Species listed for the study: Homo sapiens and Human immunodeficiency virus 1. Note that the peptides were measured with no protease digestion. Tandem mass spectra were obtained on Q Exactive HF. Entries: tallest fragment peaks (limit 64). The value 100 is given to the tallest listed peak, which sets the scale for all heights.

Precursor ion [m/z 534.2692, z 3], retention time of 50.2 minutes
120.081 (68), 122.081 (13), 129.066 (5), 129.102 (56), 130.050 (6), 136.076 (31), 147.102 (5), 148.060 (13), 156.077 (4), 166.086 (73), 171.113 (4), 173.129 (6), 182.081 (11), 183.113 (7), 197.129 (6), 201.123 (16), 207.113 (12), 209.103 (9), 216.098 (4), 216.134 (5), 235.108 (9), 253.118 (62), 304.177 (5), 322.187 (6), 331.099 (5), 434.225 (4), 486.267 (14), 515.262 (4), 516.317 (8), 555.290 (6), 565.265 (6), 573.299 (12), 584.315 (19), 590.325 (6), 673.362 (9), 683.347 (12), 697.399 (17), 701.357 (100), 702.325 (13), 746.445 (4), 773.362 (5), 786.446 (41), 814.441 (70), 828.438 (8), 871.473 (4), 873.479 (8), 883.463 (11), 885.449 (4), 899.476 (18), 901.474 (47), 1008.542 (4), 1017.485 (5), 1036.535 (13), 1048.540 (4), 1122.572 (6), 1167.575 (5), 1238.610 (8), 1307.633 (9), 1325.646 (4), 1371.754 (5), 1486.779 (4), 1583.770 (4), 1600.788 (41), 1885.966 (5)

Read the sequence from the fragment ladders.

With m/z 534.2692 and charge 3+, the precursor has a neutral mass of 1599.786 Da.

Take water plus a proton (19.018) as the start and read the y series from the C-terminus:
y1 148.060: +129.042 = E
y ion 434.225: +286.165 = an unassigned stretch
y ion 565.265: +131.040 = M
y ion 702.325: +137.060 = H
y ion 773.362: +71.037 = A
y ion 1017.485: +244.123 = possibly F + P, or L/I + M (order not shown)
Step from the last y ion to MH+: 583.31 = an unassigned stretch

The b ladder begins at 1.007 (a proton) and is read from the N-terminus:
b ion 584.315: +583.308 = an unassigned stretch
b ion 697.399: +113.084 = L/I
b ion 828.438: +131.039 = M
b ion 899.476: +71.038 = A
b ion 1036.535: +137.059 = H
b ion 1167.575: +131.040 = M
b ion 1238.610: +71.035 = A
b ion 1325.646: +87.036 = S
From the final b ion to the full peptide (MH+, water subtracted): 257.14 = possibly E + K, or R + T (order not shown)

Joining the ladders at b 1325.646 and y 148.060: 128.09 = K

What the steps support is {583.308}LMAHMASKE; they leave the rest open. L = Leu or Ile.

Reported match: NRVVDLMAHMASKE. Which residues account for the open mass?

Gap 583.308 -> NRVVD (583.308)
Peptide mass: 1599.786 Da (calculated).

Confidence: firm
Annotated peaks:
130.050 → y1-18
148.060 → y1
209.103 → y4-17^2
434.225 → y4
565.265 → y5
584.315 → b5
697.399 → b6
702.325 → y6
773.362 → y7
828.438 → b7
899.476 → b8
1008.542 → a9
1017.485 → y9
1036.535 → b9
1167.575 → b10
1238.610 → b11
1307.633 → b12-18
1325.646 → b12
1600.788 → prec